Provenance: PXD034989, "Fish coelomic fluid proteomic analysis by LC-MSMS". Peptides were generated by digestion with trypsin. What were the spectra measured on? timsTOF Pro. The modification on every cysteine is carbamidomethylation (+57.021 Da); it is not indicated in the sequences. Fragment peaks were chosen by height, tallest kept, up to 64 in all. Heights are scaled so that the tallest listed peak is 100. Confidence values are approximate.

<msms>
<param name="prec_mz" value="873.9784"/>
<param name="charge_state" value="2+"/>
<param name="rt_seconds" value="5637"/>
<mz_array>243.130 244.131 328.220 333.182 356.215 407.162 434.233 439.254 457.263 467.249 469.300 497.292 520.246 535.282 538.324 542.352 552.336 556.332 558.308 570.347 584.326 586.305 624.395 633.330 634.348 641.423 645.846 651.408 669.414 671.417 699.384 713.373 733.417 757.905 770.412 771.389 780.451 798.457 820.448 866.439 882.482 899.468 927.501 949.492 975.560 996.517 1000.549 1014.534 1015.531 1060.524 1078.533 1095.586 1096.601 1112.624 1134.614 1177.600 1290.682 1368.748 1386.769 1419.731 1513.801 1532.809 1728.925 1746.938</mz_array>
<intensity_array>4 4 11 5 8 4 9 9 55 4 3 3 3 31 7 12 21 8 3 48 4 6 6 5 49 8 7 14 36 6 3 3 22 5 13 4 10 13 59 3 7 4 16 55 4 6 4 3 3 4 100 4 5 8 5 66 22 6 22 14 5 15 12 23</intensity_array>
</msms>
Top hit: TLLELVEESVVTTASR
Probability: 0.99
Mods: none; Theoretical neutral mass: 1745.9411 Da; Precursor neutral mass: 1745.942 Da; Order taken from the database: T1-L2, T13-R16
Explained peaks: 243.13: LE internal | 328.22: b3 | 356.22: LLE internal | 434.23: y4 | 439.25: b4-H2O | 457.26: b4 | 469.30: LLEL internal | 535.28: y5 | 542.35: a5 | 552.34: b5-H2O | 570.35: b5 | 634.35: y6 | 641.42: a6 | 645.85: y12^2+ | 651.41: b6-H2O | 669.41: b6 | 733.42: y7 | 757.91: y14-H2O^2+ | 780.45: b7-H2O | 798.46: b7 | 820.45: y8 | 927.50: b8 | 949.49: y9 | 996.52: b9-H2O | 1014.53: b9 | 1015.53: b9 isotope | 1060.52: y10-H2O | 1078.53: y10 | 1095.59: b10-H2O | 1177.60: y11 | 1290.68: y12 | 1419.73: y13 | 1532.81: y14 | 1746.94: precursor